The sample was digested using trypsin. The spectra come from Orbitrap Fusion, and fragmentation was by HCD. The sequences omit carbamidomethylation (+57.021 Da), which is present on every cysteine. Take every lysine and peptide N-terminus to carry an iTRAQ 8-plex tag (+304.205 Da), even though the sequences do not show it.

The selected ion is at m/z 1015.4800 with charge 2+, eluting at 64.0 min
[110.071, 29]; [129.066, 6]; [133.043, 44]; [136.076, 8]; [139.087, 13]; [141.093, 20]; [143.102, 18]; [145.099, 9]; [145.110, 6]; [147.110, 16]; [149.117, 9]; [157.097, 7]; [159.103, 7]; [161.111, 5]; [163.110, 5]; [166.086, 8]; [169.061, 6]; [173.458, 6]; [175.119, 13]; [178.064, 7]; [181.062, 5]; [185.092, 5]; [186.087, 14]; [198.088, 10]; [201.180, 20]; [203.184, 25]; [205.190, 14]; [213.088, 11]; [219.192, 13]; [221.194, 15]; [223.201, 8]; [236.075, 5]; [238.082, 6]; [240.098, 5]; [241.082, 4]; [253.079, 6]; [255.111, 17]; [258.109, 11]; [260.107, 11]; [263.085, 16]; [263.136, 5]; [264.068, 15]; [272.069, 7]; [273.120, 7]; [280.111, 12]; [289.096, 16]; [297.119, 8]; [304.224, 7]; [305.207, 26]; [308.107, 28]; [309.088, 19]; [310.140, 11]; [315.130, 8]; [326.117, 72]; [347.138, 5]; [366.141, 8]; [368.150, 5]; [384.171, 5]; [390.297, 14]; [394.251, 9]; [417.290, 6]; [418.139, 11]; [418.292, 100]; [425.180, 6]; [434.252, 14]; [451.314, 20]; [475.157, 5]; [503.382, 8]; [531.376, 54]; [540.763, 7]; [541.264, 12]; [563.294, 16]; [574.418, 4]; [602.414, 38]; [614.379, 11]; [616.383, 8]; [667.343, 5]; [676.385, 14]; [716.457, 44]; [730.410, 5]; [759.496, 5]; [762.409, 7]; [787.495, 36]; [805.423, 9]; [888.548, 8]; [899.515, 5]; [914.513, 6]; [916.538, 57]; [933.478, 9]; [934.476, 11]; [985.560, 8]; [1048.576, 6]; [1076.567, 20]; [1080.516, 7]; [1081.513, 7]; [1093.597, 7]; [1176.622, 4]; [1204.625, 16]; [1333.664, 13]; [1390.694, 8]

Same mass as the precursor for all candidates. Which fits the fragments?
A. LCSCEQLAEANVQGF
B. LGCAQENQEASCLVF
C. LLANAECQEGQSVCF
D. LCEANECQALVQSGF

Chosen: C (LLANAECQEGQSVCF). Matched ions (b and y): 2 for A, 2 for B, 13 for C and 3 for D.

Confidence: 99%
Peaks accounted for:
- 166.086: y1
- 326.117: y2
- 425.180: y3
- 418.292: b1
- 531.376: b2
- 602.414: b3
- 716.457: b4
- 787.495: b5
- 916.538: b6
- 1076.567: b7
- 1204.625: b8
- 1333.664: b9
- 1390.694: b10
- 308.107: y2-H2O
- 899.515: b6-NH3
- 390.297: a1
- 503.382: a2
- 574.418: a3
- 759.496: a5
- 888.548: a6
- 1048.576: a7
- 1176.622: a8
- 273.120: int. GQS
- 297.119: int. NAE-H2O
- 315.130: int. NAE
- 347.138: int. SVC
- 418.139: int. ECQ
- 475.157: int. NAEC
- 133.043: imm. C(cam)